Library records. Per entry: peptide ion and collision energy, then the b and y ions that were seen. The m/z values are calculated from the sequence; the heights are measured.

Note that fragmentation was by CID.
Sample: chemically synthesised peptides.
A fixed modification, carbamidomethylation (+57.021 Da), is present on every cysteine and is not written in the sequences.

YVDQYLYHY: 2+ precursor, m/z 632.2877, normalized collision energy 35
263.1390 24 b2
319.1401 9 y2
378.1660 8 b3
379.6790 1 y5^2+
482.2034 21 y3
501.2218 3 y7^2+
506.2245 7 b4
541.7507 15 b8^2+
550.7560 3 y8^2+
595.2875 25 y4
669.2878 10 b5
758.3508 27 y5
782.3719 9 b6
886.4094 10 y6
945.4352 4 b7
1001.4363 100 y7
1082.4941 3 b8
1100.5048 4 y8

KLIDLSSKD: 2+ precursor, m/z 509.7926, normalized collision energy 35
242.1863 13 b2
262.1397 10 y2
349.1718 13 y3
355.2704 28 b3
436.2038 29 y4
443.2738 20 b8^2+
470.2973 60 b4
549.2878 76 y5
583.3813 38 b5
664.3148 49 y6
670.4134 24 b6
757.4454 61 b7
777.3989 100 y7
885.5404 11 b8
890.4829 91 y8

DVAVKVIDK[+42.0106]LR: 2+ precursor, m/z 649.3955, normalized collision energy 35
215.1026 12 b2
286.1397 27 b3
288.2030 2 y2
385.2082 12 b4
457.2951 19 y7^2+
458.3085 100 y3
505.7977 2 b9^2+
506.8293 14 y8^2+
513.3031 3 b5
542.3478 20 y9^2+
573.3355 17 y4
591.8821 21 y10^2+
612.3715 17 b6
686.4196 45 y5
725.4556 9 b7
785.4880 70 y6
840.4825 76 b8
913.5829 50 y7
1010.5881 2 b9
1012.6514 11 y8
1083.6885 3 y9
1123.6721 3 b10

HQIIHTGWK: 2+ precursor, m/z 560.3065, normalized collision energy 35
266.1248 31 b2
315.1795 2 b5^2+
333.1921 3 y2
365.7034 10 b6^2+
379.2088 10 b3
390.2136 9 y3
394.2141 3 b7^2+
427.7478 3 y7^2+
487.2538 28 b8^2+
491.2613 47 y4
492.2929 22 b4
628.3202 21 y5
629.3518 17 b5
730.3995 7 b6
741.4042 33 y6
787.4210 7 b7
854.4883 100 y7
973.5002 16 b8
982.5469 34 y8

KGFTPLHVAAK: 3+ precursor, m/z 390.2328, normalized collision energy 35
147.1128 14 y1
186.1237 2 b2
217.6235 2 b4^2+
218.1499 15 y2
263.1608 49 y5^2+
266.1499 4 b5^2+
289.1870 25 y3
319.7029 4 y6^2+
322.6920 2 b6^2+
333.1921 8 b3
368.2292 25 y7^2+
388.2554 2 y4
418.7531 23 y8^2+
434.2398 13 b4
440.7556 21 b8^2+
476.2742 23 b9^2+
492.2873 11 y9^2+
511.7927 45 b10^2+
520.7980 100 y10^2+
525.3143 35 y5
531.2925 6 b5
638.3984 4 y6
644.3766 22 b6
735.4512 27 y7
781.4355 2 b7
836.4988 3 y8

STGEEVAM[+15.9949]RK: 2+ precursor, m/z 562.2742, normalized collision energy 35
189.0870 8 b2
303.2139 8 y2
375.1510 21 b4
439.7237 12 y7^2+
450.2493 21 y3
468.2344 100 y8^2+
489.2215 8 b9^2+
504.1936 25 b5
518.7582 29 y9^2+
521.2864 92 y4
603.2620 8 b6
620.3549 42 y5
749.3975 42 y6
878.4400 4 y7
935.4615 21 y8
977.4357 21 b9

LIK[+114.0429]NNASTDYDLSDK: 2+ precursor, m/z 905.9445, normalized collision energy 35
262.1397 1 y2
349.1718 10 y3
462.2558 13 y4
469.3133 20 b3
577.2828 12 y5
583.3562 4 b4
697.3992 5 b5
740.3461 24 y6
768.4363 11 b6
775.3783 6 b13^2+
792.8605 100 y13^2+
832.8917 2 b14^2+
849.4025 14 y14^2+
855.3730 20 y7
956.4207 18 y8
1043.4528 44 y9
1071.5430 9 b9
1114.4899 24 y10
1228.5328 20 y11
1234.6062 5 b10
1342.5757 40 y12
1349.6332 7 b11
1462.7173 7 b12
1549.7493 2 b13
1584.7136 5 y13
1664.7762 3 b14

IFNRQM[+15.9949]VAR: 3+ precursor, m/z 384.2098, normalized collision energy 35
246.1561 2 y2
261.1598 11 b2
266.1555 2 b4^2+
345.2245 2 y3
388.7134 3 y6^2+
403.7025 1 b6^2+
445.7349 100 y7^2+
492.2599 1 y4
519.2691 73 y8^2+